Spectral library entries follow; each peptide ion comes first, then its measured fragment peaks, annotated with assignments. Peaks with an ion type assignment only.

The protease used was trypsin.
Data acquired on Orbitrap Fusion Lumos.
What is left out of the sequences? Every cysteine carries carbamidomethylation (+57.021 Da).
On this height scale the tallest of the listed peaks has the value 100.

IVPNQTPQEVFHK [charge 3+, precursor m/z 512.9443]
• 884.46 — 100 <y7>;
• 185.16 — 64 <a2>;
• 878.47 — 35 <b8>;
• 850.47 — 30 <a8>;
• 1324.66 — 29 <y11>;
• 985.51 — 28 <y8>;
• 441.21 — 26 <int(PNQT)>;
• 147.11 — 23 <y1>;
• 413.23 — 21 <y3-H2O>;
• 340.16 — 20 <int(PNQ)>;
• 659.35 — 20 <y5>;
• 213.16 — 19 <b2>;
• 431.24 — 16 <y3>;
• 284.17 — 15 <y2>;
• 129.10 — 14 <y1-H2O>;
• 770.39 — 14 <y6-NH3>;
• 1307.64 — 12 <y11-NH3>;
• 530.31 — 12 <y4>;
• 1227.61 — 12 <y10>;
• 1096.55 — 12 <y9-NH3>;
• 130.09 — 12 <y1-NH3>
Confidence in the match: confident

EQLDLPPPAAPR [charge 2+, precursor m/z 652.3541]
• 705.40 — 100 <y7>;
• 608.35 — 21 <y6>;
• 1046.60 — 18 <y10>;
• 933.51 — 18 <y9>;
• 240.10 — 17 <b2-H2O>;
• 818.49 — 16 <y8>;
• 258.11 — 10 <b2>;
• 468.21 — 7 <b4-H2O>;
• 353.19 — 7 <b3-H2O>;
• 511.30 — 6 <y5>;
• 175.12 — 5 <y1>;
• 486.21 — 5 <b4>
Confidence in the match: confident

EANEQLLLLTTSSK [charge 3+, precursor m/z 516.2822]
• 636.36 — 100 <y6>;
• 749.44 — 93 <y7>;
• 523.27 — 91 <y5>;
• 685.31 — 34 <b6>;
• 422.23 — 33 <y4>;
• 668.29 — 28 <b6-NH3>;
• 321.18 — 28 <y3>;
• 862.53 — 26 <y8>;
• 426.16 — 25 <b4-H2O>;
• 572.23 — 25 <b5>;
• 667.31 — 25 <b6-H2O>;
• 554.22 — 20 <b5-H2O>;
• 731.43 — 16 <y7-H2O>;
• 234.14 — 15 <y2>;
• 199.18 — 15 <int(LL-CO)>;
• 297.12 — 14 <b3-H2O>;
• 372.15 — 13 <int(NEQ)>;
• 781.38 — 13 <b7-NH3>;
• 618.35 — 13 <y6-H2O>;
• 227.18 — 12 <int(LL)>;
• 798.40 — 11 <b7>;
• 244.09 — 11 <int(NE)>;
• 444.18 — 10 <b4>;
• 147.11 — 9 <y1>;
• 505.26 — 9 <y5-H2O>;
• 443.19 — 8 <int(ANEQ)>;
• 315.13 — 7 <b3>;
• 258.11 — 7 <int(EQ)>;
• 429.27 — 6 <int(LLTT)>
Confidence in the match: confident